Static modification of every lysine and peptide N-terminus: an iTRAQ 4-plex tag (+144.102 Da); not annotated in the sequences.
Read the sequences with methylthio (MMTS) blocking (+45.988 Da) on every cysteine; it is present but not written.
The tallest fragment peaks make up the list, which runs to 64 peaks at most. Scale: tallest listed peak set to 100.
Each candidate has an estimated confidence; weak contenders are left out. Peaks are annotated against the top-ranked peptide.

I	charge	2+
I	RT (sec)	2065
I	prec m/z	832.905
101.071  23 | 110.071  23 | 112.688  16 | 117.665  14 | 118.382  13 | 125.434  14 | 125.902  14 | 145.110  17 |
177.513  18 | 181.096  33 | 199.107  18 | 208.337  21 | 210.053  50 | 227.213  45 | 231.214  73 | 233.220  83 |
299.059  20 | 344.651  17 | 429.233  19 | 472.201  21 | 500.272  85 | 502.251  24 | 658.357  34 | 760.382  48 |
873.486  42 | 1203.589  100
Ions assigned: 429.23 is b2 +HF | 500.27 is b3 +A | 760.38 is b5 +PY | 873.49 is b6 +L | 1203.59 is b9 +QSD | 101.07 is Imm-Q | 110.07 is Imm-H | 145.11 is tag ion
Possible identities:
- HFAPYLQSDPTASS, probability 90%
PTMs: only the fixed ones; Elemental formula: C72[13C]3H109N18[15N]O24; Theoretical neutral mass: 1663.7964 Da; Neutral mass: 1663.795 Da

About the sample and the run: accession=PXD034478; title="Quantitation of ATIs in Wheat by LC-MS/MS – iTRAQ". Organisms in this study: Triticum aestivum and Triticum turgidum subsp. durum. The digestion used trypsin. MS instrument: Q Exactive HF.